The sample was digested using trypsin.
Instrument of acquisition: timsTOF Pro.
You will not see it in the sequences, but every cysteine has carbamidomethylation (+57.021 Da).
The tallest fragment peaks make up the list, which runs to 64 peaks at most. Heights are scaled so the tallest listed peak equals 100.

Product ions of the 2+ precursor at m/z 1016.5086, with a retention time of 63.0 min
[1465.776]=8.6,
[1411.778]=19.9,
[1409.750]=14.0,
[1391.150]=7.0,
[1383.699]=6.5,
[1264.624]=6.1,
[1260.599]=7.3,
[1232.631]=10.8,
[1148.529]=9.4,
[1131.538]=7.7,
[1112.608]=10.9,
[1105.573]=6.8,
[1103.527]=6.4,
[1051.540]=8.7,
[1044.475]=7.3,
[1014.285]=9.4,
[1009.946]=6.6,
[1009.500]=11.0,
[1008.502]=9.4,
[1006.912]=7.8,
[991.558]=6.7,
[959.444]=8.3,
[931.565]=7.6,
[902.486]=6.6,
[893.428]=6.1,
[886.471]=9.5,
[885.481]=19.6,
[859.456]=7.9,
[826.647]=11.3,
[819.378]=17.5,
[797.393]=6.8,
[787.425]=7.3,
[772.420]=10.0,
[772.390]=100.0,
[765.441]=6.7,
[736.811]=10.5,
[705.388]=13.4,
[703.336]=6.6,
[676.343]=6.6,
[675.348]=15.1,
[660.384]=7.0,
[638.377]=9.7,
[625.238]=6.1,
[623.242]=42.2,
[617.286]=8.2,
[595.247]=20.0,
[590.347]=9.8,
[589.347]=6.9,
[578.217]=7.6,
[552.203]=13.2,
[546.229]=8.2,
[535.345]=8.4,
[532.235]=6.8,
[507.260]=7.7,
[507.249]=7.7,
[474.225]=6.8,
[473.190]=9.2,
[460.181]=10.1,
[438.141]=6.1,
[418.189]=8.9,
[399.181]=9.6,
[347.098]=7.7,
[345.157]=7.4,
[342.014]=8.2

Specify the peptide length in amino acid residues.
Its length is 18 residues.

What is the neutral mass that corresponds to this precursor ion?
2031.003 Da, the result of (m/z minus 1.00728) times 2.

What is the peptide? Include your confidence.
- ACLDYPVTNILPPASLCK, very high

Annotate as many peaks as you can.
507.260	y4
675.348	y6
772.390	y7
885.481	y8
1112.608	y10
1409.750	y13
705.388	y13²⁺
345.157	b3
460.181	b4
623.242	b5
819.378	b7
1260.599	b11
595.247	a5
1232.631	a11